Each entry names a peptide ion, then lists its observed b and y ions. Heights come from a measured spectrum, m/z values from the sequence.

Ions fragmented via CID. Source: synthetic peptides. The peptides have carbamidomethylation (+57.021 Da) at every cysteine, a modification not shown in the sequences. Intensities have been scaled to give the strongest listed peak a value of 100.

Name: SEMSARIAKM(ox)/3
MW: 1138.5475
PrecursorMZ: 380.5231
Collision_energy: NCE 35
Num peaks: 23
166.0532 12 y1
183.0963 1 y3^2+
217.0819 17 b2
294.1482 1 y2
317.6889 1 y5^2+
331.6500 11 b6^2+
348.1224 3 b3
353.2074 48 y6^2+
365.1853 5 y3
388.1920 1 b7^2+
396.7234 13 y7^2+
423.7105 1 b8^2+
435.1544 1 b4
462.2437 100 y8^2+
478.2694 1 y4
487.7580 46 b9^2+
506.1915 1 b5
526.7650 5 y9^2+
634.3705 1 y5
662.2927 1 b6
705.4076 1 y6
792.4396 1 y7
846.4138 1 b8

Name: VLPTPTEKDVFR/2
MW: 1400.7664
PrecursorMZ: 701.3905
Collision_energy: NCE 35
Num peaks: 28
213.1598 1 b2
310.2125 1 b3
322.1874 1 y2
397.2138 1 y6^2+
411.2602 1 b4
421.2558 4 y3
447.7376 1 y7^2+
491.2662 1 b9^2+
496.2640 25 y8^2+
508.3130 1 b5
536.2827 1 y4
546.7878 2 y9^2+
595.3142 100 y10^2+
609.3607 1 b6
614.3346 1 b11^2+
651.8563 7 y11^2+
664.3777 3 y5
738.4033 1 b7
793.4203 1 y6
866.4982 1 b8
894.4680 1 y7
981.5251 3 b9
991.5208 13 y8
1080.5935 1 b10
1092.5684 2 y9
1189.6212 12 y10
1227.6620 1 b11
1302.7052 1 y11

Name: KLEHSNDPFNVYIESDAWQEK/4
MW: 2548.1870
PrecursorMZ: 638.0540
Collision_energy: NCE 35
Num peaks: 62
186.1181 1 b3^2+
199.1115 1 b5^3+
237.1258 1 b6^3+
242.1863 1 b2
275.4681 1 b7^3+
276.1554 3 y2
295.6503 1 y4^2+
298.1635 1 b5^2+
331.1689 1 y5^2+
355.1850 1 b6^2+
371.2289 1 b3
388.6823 1 y6^2+
404.2140 11 y3
412.6985 3 b7^2+
427.8789 4 b11^3+
432.1983 5 y7^2+
461.2249 1 b8^2+
482.2334 18 b12^3+
496.7196 7 y8^2+
508.2878 1 b4
519.9280 30 b13^3+
534.7591 4 b9^2+
553.2617 15 y9^2+
562.9423 33 b14^3+
590.2933 25 y4
591.7805 22 b10^2+
591.9529 22 b15^3+
595.3198 2 b5
630.2952 1 b16^3+
641.3148 12 b11^2+
653.9743 13 b17^3+
661.3304 15 y5
684.3275 1 y11^2+
716.0007 24 b18^3+
722.8464 100 b12^2+
741.3490 1 y12^2+
758.6869 15 b19^3+
776.3574 18 y6
779.3884 29 b13^2+
801.7011 1 b20^3+
807.7047 2 y20^3+
814.8832 1 y13^2+
824.3897 3 b7
843.9097 31 b14^2+
863.3893 28 y7
863.4096 28 y14^2+
887.4258 4 b15^2+
921.4424 1 b8
944.9392 20 b16^2+
980.4578 25 b17^2+
992.4319 23 y8
1021.4605 1 y17^2+
1068.5109 1 b9
1073.4974 2 b18^2+
1105.5160 7 y9
1154.5112 1 y19^2+
1182.5538 1 b10
1202.0480 1 b20^2+
1268.5793 1 y10
1281.6222 1 b11
1367.6478 1 y11
1444.6855 1 b12

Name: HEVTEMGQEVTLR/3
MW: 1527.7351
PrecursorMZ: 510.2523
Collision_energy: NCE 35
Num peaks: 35
175.1190 9 y1
183.5922 1 b3^2+
195.1290 2 y3^2+
234.1161 1 b4^2+
244.6632 2 y4^2+
267.1088 2 b2
288.2030 22 y2
309.1845 5 y5^2+
364.1576 20 b6^2+
366.1772 3 b3
373.2138 25 y6^2+
389.2507 79 y3
392.6683 66 b7^2+
401.7245 32 y7^2+
456.6976 41 b8^2+
467.2249 19 b4
467.2448 19 y8^2+
488.3191 100 y4
521.2189 95 b9^2+
531.7661 2 y9^2+
570.7531 90 b10^2+
582.2899 1 y10^2+
596.2675 50 b5
617.3617 76 y5
621.2770 34 b11^2+
677.8190 11 b12^2+
696.3454 1 y12^2+
727.3079 66 b6
745.4203 13 y6
784.3294 20 b7
802.4418 11 y7
912.3880 13 b8
933.4822 1 y8
1041.4305 8 b9
1241.5466 1 b11

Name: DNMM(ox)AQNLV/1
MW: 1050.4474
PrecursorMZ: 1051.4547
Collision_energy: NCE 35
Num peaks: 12
345.2133 1 y3
361.1176 1 b3
473.2718 2 y4
508.1530 3 b4
544.3090 2 y5
579.1901 4 b5
691.3444 4 y6
707.2487 9 b6
821.2916 12 b7
822.3848 4 y7
934.3757 100 b8
936.4277 3 y8